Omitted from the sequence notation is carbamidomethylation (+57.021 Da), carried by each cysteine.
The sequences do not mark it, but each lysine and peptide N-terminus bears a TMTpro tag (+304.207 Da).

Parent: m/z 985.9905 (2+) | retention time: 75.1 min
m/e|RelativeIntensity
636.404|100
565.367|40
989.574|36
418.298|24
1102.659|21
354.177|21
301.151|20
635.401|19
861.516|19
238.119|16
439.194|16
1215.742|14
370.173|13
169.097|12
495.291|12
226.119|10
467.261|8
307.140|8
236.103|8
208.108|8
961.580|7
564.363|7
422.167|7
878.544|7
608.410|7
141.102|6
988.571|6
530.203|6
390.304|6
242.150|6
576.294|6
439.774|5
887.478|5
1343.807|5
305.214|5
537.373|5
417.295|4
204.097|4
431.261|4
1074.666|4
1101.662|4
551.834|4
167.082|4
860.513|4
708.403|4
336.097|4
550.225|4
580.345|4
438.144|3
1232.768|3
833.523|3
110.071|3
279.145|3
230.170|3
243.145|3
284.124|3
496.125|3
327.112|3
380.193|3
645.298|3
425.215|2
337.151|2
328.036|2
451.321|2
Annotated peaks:
141.102  internal AP-CO
169.097  internal AP
204.097  y2+
226.119  internal PQ
242.150  internal QI
284.124  y3-NH3+
301.151  y3+
305.214  tag ion
328.036  internal CS[Phospho]
336.097  internal S[Phospho]PA
354.177  internal PQQ
370.173  y4-H3PO4+
390.304  a1+
418.298  b1+
425.215  internal APQQ
467.261  internal PQQI
496.125  internal CS[Phospho]PA
530.203  y5-H3PO4+
537.373  a2+
565.367  b2+
580.345  internal PQQIL
608.410  a3+
636.404  b3+
708.403  internal PQQILQ
833.523  a5+
861.516  b5+
961.580  a6+
989.574  b6+
1074.666  a7+
1102.659  b7+
1215.742  b8+
1343.807  b9+
Best candidate: LFAPQQILQCS[Phospho]PAN
Conf.: confident
Modifications: phosphorylation on S11
Monoisotopic mass: 1969.9657 Da
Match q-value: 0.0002
Organism: Homo sapiens

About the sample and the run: The material is from Homo sapiens. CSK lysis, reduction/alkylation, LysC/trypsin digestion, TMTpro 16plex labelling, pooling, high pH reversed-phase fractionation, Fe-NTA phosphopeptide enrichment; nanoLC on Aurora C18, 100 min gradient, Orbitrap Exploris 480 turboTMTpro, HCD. The sample: strain: HEC-50B; material: cells; time: 12 days culture; extract: phosphopeptides (Fe-NTA enrichment); mixed conditions: wild type and MAPK14 knockout, 2D monolayer and 3D spheroid; fraction: 1. Enzymatic digestion was performed using trypsin. Instrument: Orbitrap Exploris 480, HCD.